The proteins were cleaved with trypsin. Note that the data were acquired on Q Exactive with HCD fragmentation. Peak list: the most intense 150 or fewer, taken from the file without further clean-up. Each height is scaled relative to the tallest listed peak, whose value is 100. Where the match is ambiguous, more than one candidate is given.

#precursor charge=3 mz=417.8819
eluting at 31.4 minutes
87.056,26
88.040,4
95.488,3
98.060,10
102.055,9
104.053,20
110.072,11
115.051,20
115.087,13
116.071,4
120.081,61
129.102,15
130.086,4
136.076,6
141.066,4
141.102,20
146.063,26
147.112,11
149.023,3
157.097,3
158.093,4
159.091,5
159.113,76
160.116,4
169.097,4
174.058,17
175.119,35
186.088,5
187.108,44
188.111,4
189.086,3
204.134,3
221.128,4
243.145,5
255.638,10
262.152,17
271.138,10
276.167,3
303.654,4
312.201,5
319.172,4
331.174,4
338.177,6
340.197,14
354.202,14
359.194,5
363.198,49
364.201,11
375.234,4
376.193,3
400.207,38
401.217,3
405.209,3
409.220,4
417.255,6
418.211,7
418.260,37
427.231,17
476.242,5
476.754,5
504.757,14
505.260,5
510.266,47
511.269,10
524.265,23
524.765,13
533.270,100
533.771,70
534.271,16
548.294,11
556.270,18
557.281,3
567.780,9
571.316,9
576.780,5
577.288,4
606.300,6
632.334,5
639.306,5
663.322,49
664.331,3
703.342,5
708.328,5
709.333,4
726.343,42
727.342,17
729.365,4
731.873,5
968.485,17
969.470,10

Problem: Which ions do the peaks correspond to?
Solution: y8²⁺ = 533.270, a2 = 159.113, y8²⁺ M+1 = 533.771, imm. F = 120.081, y3 = 363.198, y4 = 510.266, b2 = 187.108, y6 = 726.343, y1 = 175.119, y8-H2O²⁺ = 524.265, int PK(gg)SE = 556.270, int SPK(gg) = 427.231, y2 = 262.152, y7 = 968.485, y6 M+1 = 727.342, y8²⁺ M+2 = 534.271, int PK(gg) = 340.197, y8-H2O²⁺ M+1 = 524.765, y3 M+1 = 364.201, y4 M+1 = 511.269, y4²⁺ = 255.638, y9-H2O²⁺ = 567.780, imm. E = 102.055, y6-H2O = 708.328, y5 = 639.306, int PK(gg)-CO = 312.201, int PK(gg)SEF = 703.342, y9²⁺ = 576.780, a2 M+1 = 160.116, int SPK(gg)-H2O = 409.220, b2-H2O = 169.097, y9²⁺ M+1 = 577.288, y6-H2O M+1 = 709.333, y1-NH3 = 158.093, b2 M+1 = 188.111, int TS = 189.086

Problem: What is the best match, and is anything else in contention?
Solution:
* VSPK(gg)SEFTSR (99%)

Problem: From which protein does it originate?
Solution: Vacuolar protein sorting-associated protein 11 homolog (Vps11, Q91W86), residues 292 to 301.